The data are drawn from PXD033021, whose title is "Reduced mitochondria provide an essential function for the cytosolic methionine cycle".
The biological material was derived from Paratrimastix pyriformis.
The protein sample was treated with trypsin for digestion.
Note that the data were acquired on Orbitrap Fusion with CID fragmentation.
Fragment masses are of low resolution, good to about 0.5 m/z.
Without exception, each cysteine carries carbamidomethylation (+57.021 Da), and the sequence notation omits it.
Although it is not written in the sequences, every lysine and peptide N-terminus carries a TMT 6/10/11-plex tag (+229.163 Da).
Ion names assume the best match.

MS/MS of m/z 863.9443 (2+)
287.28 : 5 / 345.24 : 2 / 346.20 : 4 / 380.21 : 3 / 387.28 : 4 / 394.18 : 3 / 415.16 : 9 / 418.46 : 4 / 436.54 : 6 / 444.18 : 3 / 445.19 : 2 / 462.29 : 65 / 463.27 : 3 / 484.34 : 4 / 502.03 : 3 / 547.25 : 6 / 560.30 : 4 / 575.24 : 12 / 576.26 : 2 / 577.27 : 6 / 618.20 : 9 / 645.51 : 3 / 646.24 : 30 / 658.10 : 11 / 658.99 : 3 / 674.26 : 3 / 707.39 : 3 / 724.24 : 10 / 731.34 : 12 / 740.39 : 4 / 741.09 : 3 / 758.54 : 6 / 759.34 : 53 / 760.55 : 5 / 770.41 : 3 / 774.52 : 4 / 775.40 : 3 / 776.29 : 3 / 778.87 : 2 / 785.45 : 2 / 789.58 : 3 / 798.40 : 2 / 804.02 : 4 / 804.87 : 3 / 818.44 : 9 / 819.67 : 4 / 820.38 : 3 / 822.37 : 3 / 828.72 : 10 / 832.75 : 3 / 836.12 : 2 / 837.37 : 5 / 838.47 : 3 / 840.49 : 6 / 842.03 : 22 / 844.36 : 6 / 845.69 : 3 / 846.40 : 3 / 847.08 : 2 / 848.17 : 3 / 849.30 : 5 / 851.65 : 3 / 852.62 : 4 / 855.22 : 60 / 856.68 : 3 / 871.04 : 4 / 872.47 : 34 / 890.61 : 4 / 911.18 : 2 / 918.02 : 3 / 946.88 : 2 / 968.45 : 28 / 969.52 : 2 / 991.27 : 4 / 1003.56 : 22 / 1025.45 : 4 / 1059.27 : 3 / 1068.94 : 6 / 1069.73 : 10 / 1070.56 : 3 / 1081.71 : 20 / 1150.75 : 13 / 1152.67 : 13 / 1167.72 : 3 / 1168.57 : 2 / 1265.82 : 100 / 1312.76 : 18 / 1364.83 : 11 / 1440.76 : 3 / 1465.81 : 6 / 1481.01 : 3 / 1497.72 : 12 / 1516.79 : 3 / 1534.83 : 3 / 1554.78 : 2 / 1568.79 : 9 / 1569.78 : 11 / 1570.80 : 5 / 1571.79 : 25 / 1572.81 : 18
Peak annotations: 462.29 = y4+, 577.27 = y5+ +D, 724.24 = y6+ +F, 968.45 = y8+ +IM, 1081.71 = y9+ +I, 1152.67 = y10+ +A, 1312.76 = y11+ +C, 1440.76 = y12+ +Q, 287.28 = b1+ +G, 415.16 = b2+ +Q, 575.24 = b3+ +C, 646.24 = b4+ +A, 759.34 = b5+ +I, 872.47 = b6+ +I, 1003.56 = b7+ +M, 1150.75 = b8+ +F, 1265.82 = b9+ +D, 1364.83 = b10+ +V, 1465.81 = b11+ +T, 345.24 = y3-H2O+, 346.20 = y3-NH3+, 444.18 = y4-H2O+, 560.30 = y5-NH3+, 707.39 = y6-NH3+, 837.37 = y7-H2O+, 1534.83 = b12-H2O+, 387.28 = a2+, 547.25 = a3+, 618.20 = a4+, 731.34 = a5+, 855.22 = prec-H2O++, 463.27 = y4+ iso1, 576.26 = b3+ iso1, 969.52 = y8+ iso1
Likeliest peptide: GQCAIIMFDVTSR [0.99]
Modified residues: only the fixed ones; Molecular formula: C71[13C]4H124N19[15N]O22S2; Error: -0.3 ppm; Bonds covered: 11 of 12; Order not fixed by the main ion series: S12-R13